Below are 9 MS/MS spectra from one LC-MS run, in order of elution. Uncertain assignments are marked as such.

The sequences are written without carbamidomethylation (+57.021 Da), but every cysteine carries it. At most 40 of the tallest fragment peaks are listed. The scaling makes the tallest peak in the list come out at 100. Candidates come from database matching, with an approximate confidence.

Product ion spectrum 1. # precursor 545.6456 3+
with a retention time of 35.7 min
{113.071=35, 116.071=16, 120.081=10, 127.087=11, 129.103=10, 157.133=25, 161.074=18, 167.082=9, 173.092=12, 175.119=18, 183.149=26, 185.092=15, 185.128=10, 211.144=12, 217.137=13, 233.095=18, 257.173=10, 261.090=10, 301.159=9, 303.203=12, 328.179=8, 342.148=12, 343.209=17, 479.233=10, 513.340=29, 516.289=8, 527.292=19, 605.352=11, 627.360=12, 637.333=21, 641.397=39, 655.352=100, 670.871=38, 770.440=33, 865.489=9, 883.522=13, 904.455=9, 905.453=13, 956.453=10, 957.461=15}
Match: RALGEAGPLEGAPLGVK
Estimated probability: 90%
What each peak is: b7 (655.352), y7 (641.397), y8 (770.440), y5 (513.340), PL-28 internal (183.149), AL-28 internal (157.133), b5 (527.292), y9 (883.522), PL internal (211.144), a7 (627.360), y3 (303.203), AL internal (185.128), y5(2+) (257.173), y1-18 (129.103), b9 (865.489), b7(2+) (328.179)

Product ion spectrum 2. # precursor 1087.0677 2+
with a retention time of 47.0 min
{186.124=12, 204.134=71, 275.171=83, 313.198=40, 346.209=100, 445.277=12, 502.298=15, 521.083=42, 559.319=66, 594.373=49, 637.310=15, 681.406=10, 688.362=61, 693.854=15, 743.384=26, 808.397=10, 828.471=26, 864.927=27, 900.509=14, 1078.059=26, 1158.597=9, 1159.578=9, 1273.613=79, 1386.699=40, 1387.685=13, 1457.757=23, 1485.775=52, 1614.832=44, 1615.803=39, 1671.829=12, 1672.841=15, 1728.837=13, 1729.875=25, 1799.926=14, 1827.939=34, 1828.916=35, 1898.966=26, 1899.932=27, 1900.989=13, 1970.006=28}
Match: RGVPAISFGSGEDLVEGGVAAGK
Estimated probability: 99%
What each peak is: y4 (346.209), y3 (275.171), b13 (1273.613), y2 (204.134), y7 (559.319), y8 (688.362), b15 (1485.775), b6 (594.373), b16 (1614.832), b14 (1386.699), b3 (313.198), b19 (1827.939), b21 (1970.006), b18(2+) (864.927), precursor-18(2+) (1078.059), b15(2+) (743.384), b20 (1898.966), b8 (828.471), y6 (502.298), b13(2+) (637.310), b14(2+) (693.854), b17 iso1 (1672.841), y10 (900.509), a19 (1799.926), b18 (1728.837), y2-18 (186.124), y5 (445.277), b17 (1671.829), b7 (681.406), b12 (1158.597)

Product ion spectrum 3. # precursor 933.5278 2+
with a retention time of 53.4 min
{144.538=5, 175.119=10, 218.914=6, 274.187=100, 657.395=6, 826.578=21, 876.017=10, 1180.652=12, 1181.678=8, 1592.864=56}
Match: DTSLRLPPGVAGTIVDVR
Estimated probability: 60%
Also possible: another sequence or form [40%]
What each peak is: y2 (274.187), b16 (1592.864), y12 (1180.652), y1 (175.119), y17(2+) (876.017)

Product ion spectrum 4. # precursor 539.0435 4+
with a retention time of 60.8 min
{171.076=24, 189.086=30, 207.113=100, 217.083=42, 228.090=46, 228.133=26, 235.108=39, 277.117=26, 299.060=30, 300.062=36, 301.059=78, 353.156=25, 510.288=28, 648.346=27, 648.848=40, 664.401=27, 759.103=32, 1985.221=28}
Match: TDSFVQILKDNDLFELKK
Estimated probability: 60%
Also possible: another sequence or form [40%]
What each peak is: b2 (217.083), a2 (189.086), y5 (664.401)

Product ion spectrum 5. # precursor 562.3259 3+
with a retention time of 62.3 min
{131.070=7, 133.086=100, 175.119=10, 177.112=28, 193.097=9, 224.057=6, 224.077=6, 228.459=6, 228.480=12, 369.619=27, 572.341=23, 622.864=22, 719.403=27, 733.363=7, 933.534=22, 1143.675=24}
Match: LNGGVTPLTLSSELKR
Estimated probability: 90%
What each peak is: y6 (719.403), y10 (1143.675), y10(2+) (572.341), y8 (933.534), y11(2+) (622.864), y1 (175.119)

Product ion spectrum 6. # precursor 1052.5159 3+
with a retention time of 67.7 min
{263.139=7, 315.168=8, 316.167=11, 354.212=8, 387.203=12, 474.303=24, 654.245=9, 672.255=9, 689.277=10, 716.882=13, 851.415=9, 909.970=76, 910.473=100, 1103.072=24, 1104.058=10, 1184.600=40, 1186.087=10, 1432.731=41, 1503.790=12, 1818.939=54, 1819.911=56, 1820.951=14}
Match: VSDGDTNVYVMGVPAFAPQKLDFDDSVLR
Estimated probability: 90%
What each peak is: y16(2+) iso1 (910.473), y16(2+) (909.970), y16 (1818.939), y12 (1432.731), y21(2+) (1184.600), y4 (474.303), y20(2+) (1103.072), y12(2+) (716.882), y13 (1503.790), VMGV internal (387.203), PAF internal (316.167), b7 (689.277), y7 (851.415), b7-17 (672.255), TNV internal (315.168), PQK internal (354.212), VY internal (263.139)

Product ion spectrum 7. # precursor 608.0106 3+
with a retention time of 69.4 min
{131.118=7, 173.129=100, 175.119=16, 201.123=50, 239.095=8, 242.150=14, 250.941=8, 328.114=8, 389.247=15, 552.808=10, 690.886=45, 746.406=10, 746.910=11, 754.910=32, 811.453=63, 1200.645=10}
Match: TVLQYLFSPLRDTLR
Estimated probability: 90%
What each peak is: a2 (173.129), y13(2+) (811.453), b2 (201.123), y11(2+) (690.886), y12(2+) (754.910), y1 (175.119), y3 (389.247), LQ internal (242.150), y12-17(2+) iso1 (746.910), y9(2+) (552.808), y12-17(2+) (746.406)

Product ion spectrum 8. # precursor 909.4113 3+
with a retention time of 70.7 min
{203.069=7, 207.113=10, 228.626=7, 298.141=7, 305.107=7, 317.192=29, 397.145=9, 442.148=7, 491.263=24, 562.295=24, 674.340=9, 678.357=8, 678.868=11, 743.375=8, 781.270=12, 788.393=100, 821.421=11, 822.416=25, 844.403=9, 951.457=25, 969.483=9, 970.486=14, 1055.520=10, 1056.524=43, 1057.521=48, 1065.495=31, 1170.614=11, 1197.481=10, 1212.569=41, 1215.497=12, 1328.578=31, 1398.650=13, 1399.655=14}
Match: GSHDPDGDSLSFLWFNYPEAGTWK
Estimated probability: 90%
What each peak is: y7 (788.393), y10 (1212.569), b13 (1328.578), y9 (1065.495), y8 (951.457), y4 (491.263), y5 (562.295), y11 iso1 (1399.655), y11 (1398.650), b12 (1215.497), b8 (781.270), b12-18 (1197.481), b4 (397.145), PEA internal (298.141)

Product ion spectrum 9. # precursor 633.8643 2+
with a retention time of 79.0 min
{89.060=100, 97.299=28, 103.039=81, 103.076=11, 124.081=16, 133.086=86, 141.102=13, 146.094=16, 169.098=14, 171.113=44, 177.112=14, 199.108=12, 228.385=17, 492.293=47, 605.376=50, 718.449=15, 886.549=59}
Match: [-17.0265]-QAPTPALLGFLR
Estimated probability: 90%
What each peak is: y8 (886.549), y5 (605.376), y4 (492.293), y6 (718.449)

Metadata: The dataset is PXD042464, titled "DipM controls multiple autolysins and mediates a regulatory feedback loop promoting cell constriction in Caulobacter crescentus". Sample origin: Caulobacter vibrioides. Sample conditions: strain: NA1000 derivative; material: cells; extract: anti-FLAG co-immunoprecipitation after formaldehyde crosslinking. The peptides come from proteins digested with trypsin. Tandem mass spectra were obtained on Q Exactive Plus by means of HCD fragmentation.